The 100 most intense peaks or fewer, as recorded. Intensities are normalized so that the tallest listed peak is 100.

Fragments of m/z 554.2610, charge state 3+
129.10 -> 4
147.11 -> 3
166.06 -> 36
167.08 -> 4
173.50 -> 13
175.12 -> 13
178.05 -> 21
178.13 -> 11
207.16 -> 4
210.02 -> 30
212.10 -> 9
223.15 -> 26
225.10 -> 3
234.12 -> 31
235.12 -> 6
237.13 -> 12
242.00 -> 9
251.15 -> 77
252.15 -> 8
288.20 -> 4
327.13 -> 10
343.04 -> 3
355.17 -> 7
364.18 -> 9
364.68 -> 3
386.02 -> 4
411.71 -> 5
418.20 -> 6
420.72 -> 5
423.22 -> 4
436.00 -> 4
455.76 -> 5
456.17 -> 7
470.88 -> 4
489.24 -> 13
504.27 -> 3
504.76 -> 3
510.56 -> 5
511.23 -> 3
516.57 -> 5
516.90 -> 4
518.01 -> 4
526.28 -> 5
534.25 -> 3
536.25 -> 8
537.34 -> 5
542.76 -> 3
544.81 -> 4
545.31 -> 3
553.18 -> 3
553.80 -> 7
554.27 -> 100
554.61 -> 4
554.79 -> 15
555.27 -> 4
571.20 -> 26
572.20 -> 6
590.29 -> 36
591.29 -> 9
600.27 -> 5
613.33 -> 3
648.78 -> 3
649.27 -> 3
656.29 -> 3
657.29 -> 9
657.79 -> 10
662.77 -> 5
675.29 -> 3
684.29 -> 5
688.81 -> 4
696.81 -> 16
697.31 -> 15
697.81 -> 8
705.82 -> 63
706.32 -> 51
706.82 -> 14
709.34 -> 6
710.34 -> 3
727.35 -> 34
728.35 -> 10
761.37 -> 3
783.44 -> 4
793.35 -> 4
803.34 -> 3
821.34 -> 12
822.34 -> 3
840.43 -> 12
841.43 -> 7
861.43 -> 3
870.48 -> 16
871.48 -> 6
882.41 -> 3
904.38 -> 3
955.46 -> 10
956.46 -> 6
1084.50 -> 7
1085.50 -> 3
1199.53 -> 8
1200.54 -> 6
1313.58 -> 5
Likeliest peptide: LHPNDEDIHTANER
P(correct): 99%
Intensity explained: 58%
Backbone bonds with an ion: 12 of 13
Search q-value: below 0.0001
Protein match: Argininosuccinate lyase (Asl, Q91YI0)
Location: 81-94
Observed mass: 1659.761 Da
Order taken from the database: N12-E13
Fragment ions: y1 175.12, y3 418.20, y4 489.24, y5 590.29, y6 727.35, y6++ 364.18, y7 840.43, y7++ 420.72, y8 955.46, y9 1084.50, y9++ 542.76, y10 1199.53, y10++ 600.27, y11 1313.58, y11++ 657.29, y12++ 705.82, y12+++ 470.88, y13+++ 516.57, b2 251.15, b7 821.34, b9++ 536.25, y6-H2O 709.34, y6-H2O++ 355.17, y7-H2O++ 411.71, y11-NH3++ 648.78, y12-H2O++ 696.81, b7-H2O 803.34, a2 223.15, a7 793.35, int PN 212.10, int PND 327.13, int PNDE 456.17, int PNDED 571.20, int PNDEDI 684.29, b2 M+1 252.15, y6++ M+1 364.68, y13+++ M+1 516.90, int PNDED M+1 572.20, y11++ M+1 657.79, y12-H2O++ M+1 697.31, y12-H2O++ M+2 697.81, y12++ M+1 706.32, y12++ M+2 706.82, y6-H2O M+1 710.34, y6 M+1 728.35, b7 M+1 822.34, y7 M+1 841.43, y8 M+1 956.46, y9 M+1 1085.50, y10 M+1 1200.54

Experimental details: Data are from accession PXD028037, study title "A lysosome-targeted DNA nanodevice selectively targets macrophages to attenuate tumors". Sample source (organism): Mus musculus. Proteolysis was carried out with trypsin. MS instrument: Orbitrap Fusion Lumos | fragmentation: HCD.